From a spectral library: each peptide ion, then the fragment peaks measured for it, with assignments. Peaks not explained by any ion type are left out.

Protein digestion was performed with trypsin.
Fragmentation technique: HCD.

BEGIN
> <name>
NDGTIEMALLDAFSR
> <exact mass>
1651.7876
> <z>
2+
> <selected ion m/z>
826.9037
    Peak m/z    Intensity          Ion
--------------------------------------
     120.081           73        imm F
     159.078           10       int GT
     175.119           34           y1
     185.129           16       int AL
     187.145           52    int TI-CO
     197.129           19   int TI-H2O
     202.082           15           a2
     213.052           10       b2-NH3
     215.140           16       int TI
     219.114           11       int AF
     227.175           11       int LL
     230.077           76           b2
     243.136           17       int IE
     262.151           14           y2
     287.099           16           b3
     300.155           14      int LDA
     370.137           69       b4-H2O
     388.148           39           b4
     480.255           77           y4
     483.216           20       b5-H2O
     595.283           36           y5
     630.271           12           b6
     708.364           49           y6
     821.454           49           y7
     892.490           73           y8
    1023.530           85           y9
    1152.580          100          y10
    1265.659           54          y11
    1423.739           29          y13
END
Probability correct: 0.99

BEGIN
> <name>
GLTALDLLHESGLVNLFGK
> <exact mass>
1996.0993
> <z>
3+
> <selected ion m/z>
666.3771
    Peak m/z    Intensity          Ion
--------------------------------------
     143.118          100           a2
     147.113           31           y1
     171.113           46           b2
     204.135           45           y2
     254.150           34       b3-H2O
     300.156           25      int ALD
     325.187           23       b4-H2O
     342.202           28      int LDL
     343.200           13           b4
     351.204           46           y3
     600.824           48      y11(2+)
     657.359           14      y12(2+)
     771.426           20      y14(2+)
     827.965           40      y15(2+)
     863.478           26      y16(2+)
     914.011           15      y17(2+)
     914.508           25    y17(2+)+i
     934.531           47           b9
    1063.582           38          b10
    1200.639           33          y11
END
Probability correct: 0.99

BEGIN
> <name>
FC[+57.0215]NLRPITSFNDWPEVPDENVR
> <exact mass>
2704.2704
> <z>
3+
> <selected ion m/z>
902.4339
    Peak m/z    Intensity          Ion
--------------------------------------
     199.108            8    int PE-CO
     215.139            3       int IT
     227.103           24       int PE
     308.107            3           b2
     326.171           11      int PEV
     365.181            4       y6(2+)
     377.147            4      int FND
     388.230            6           y3
     422.150            4           b3
     517.274           18           y4
     527.762           11       y9(2+)
     632.299            5           y5
     691.333           12           b5
     712.326            4       y6-NH3
     729.353           72           y6
     826.390            3      b13(2+)
     828.421           22           y7
     957.464           15           y8
    1002.517            6           b8
    1054.517          100           y9
    1089.547            6           b9
    1236.615            4          b10
    1240.593            5          y10
    1350.666            4          b11
    1351.661            4        b11+i
    1465.694           48          b12
    1651.777           12          b13
END
Probability correct: 0.99

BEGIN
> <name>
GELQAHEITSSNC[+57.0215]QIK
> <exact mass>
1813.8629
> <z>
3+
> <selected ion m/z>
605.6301
    Peak m/z    Intensity          Ion
--------------------------------------
     129.103           23       y1-H2O
     130.087           31       y1-NH3
     147.113           58           y1
     159.077          100           a2
     187.072           89           b2
     260.197           19           y2
     320.137           17  int AHE-H2O
     337.164           16      int QAH
     338.148           44      int AHE
     370.248           16       y3-H2O
     371.232           20       y3-NH3
     403.138           18 int NC[+57.0215]Q
     450.247           17     int LQAH
     466.204           16     int QAHE
     517.252           21   y9-NH3(2+)
     548.286           58           y4
     636.309           23           b6
     645.303           16       y5-NH3
     658.820           29      y11(2+)
     662.331           45           y5
     694.344           30      y12(2+)
     732.341           22       y6-NH3
     749.360           64           y6
     765.349           54           b7
     814.911           41      y14(2+)
     836.388           84           y7
     878.442           17           b8
     937.443           93           y8
    1050.536           46           y9
    1179.566           31          y10
END
Probability correct: 0.99